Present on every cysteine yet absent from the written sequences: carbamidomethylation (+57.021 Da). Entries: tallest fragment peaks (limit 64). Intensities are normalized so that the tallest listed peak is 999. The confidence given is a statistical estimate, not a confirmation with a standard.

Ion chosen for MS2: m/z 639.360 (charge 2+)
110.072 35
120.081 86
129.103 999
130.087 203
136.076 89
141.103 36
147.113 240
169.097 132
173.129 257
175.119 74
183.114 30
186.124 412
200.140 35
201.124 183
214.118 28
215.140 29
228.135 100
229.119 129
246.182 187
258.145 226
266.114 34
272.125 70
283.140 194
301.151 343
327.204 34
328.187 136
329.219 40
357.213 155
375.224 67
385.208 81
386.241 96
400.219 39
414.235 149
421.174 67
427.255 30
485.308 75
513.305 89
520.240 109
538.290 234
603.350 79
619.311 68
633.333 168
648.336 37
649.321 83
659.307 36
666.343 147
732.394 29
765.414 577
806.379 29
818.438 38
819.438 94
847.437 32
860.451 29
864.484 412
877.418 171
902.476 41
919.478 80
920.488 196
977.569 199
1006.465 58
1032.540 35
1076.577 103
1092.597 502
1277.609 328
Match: GKDLVVQYEVK
Est. probability: 99%
Calculated monoisotopic mass: 1276.7027 Da; Share of listed intensity explained: 71%; From protein: Calcium-binding protein cnx1 (SMACR_04852, A0A8S8ZU24); Precursor neutral mass: 1276.705 Da
Marked peaks: 129.103 y1-18; 130.087 y1-17; 136.076 imm(Y); 147.113 y1; 169.097 b2-17; 186.124 b2; 200.140 internal-VQ-28; 201.124 internal-DL-28; 228.135 internal-VQ; 229.119 internal-DL; 246.182 y2; 283.140 b3-18; 301.151 b3; 327.204 internal-VVQ; 328.187 internal-DLV; 357.213 y3-18; 375.224 y3; 386.241 a4; 414.235 b4; 421.174 internal-QYE; 427.255 internal-DLVV; 485.308 a5; 513.305 b5; 520.240 internal-VQYE; 538.290 y4; 648.336 y5-18; 649.321 y5-17; 666.343 y5; 765.414 y6; 864.484 y7; 977.569 y8; 1032.540 b9; 1092.597 y9

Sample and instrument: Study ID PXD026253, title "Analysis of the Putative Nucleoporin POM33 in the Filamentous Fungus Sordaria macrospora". This one is from Sordaria macrospora. Sample conditions: material: mycelium; medium: biomalt maize medium (BMM), liquid; time: 3 days growth; extract: anti-TagRFP-T pulldown, in-gel tryptic digest. The peptides come from proteins digested with trypsin. What were the spectra measured on? Q Exactive HF. Peaks come from MaxQuant's processed lists, in which most multiply charged fragments are given as 1+.